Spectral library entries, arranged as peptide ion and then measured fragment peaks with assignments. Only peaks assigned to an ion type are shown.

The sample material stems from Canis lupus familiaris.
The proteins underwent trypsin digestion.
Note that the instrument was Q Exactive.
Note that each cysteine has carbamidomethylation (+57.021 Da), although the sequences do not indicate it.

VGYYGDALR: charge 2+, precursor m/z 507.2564
1. 129.102	5 a(2)
2. 136.076	100 immonium Y
3. 157.097	7 b(2)
4. 158.092	2 y(1)-NH3
5. 175.119	10 y(1)
6. 320.160	9 b(3)
7. 359.240	21 y(3)
8. 474.266	3 y(4)
9. 531.288	48 y(5)
10. 694.352	53 y(6)
11. 857.414	13 y(7)
12. 914.436	45 y(8)
Estimated probability: 99%